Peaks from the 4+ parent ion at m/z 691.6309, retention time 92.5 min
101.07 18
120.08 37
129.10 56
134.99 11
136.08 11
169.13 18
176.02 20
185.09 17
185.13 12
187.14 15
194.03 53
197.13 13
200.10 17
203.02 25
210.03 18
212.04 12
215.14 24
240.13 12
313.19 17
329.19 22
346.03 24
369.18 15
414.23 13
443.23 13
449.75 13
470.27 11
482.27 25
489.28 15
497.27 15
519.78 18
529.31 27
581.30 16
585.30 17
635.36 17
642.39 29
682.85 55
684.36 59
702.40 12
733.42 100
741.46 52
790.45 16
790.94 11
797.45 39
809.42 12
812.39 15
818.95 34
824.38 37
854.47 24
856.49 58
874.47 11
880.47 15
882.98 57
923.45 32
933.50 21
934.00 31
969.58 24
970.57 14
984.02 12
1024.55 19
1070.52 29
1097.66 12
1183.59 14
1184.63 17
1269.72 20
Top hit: AAQKADVLTTGAGNPVGDKLN(+0.98)VITVGPR 99%
Mods: deamidation on N21
Share of listed intensity explained: 61%
Backbone bonds with an ion: 19 of 27
Organism: Homo sapiens
Measured neutral mass: 2762.494 Da
Order not fixed by the main ion series: Q3-A5, P15-V16, G17-D18, T24-V25, G26-R28
Peak assignments:
329.19: y3+
529.31: y5+
642.39: y6+
741.46: y7+
856.49: y8+
969.58: y9+
1097.66: y10+
1269.72: y12+
635.36: y12++
733.42: y14++
489.28: y14+++
790.45: y15++
818.95: y16++
854.47: y17++
882.98: y18++
933.50: y19++
984.02: y20++
874.47: y26+++
470.27: b5+
585.30: b6+
684.36: b7+
797.45: b8+
449.75: b9++
1184.63: b13+
313.19: y6-NH3++
880.47: b9-H2O+
519.78: b11-H2O++
169.13: int PV-CO
187.14: int LT-CO
197.13: int PV
200.10: int AQ
215.14: int LT
369.18: int PVGD
414.23: int KADV
443.23: int QKAD
497.27: int PVGDK
101.07: immonium Q
934.00: y19++ M+1

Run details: Species sampled: Homo sapiens. Sample details: material: UPS1 protein standard spike-in; dose: 600 fmol UPS1; method: Q Exactive shotgun LC-MS/MS. The sample was digested using trypsin. Ion dissociation was performed by HCD.